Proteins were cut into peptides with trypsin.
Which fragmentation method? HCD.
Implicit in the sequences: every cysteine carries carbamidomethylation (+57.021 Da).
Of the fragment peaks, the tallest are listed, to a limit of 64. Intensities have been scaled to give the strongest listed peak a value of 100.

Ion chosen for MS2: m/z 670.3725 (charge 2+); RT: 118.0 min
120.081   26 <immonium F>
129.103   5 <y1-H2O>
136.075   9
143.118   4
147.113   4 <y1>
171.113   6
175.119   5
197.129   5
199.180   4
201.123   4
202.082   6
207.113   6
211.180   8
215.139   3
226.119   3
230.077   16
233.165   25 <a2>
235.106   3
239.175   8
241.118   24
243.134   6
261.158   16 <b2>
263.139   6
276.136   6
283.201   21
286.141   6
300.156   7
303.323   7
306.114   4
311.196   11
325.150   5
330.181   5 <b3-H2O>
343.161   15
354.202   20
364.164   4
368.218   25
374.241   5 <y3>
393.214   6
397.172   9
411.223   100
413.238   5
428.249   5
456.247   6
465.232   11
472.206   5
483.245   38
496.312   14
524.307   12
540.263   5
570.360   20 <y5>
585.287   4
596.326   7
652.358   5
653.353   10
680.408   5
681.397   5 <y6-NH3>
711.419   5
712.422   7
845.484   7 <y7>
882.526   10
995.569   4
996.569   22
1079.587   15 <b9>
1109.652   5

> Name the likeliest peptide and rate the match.
LFSFFQPVLNK (99%)

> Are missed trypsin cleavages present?
No.

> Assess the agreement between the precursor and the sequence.
The deviation from the calculated m/z of 670.3741 is -2.4 ppm.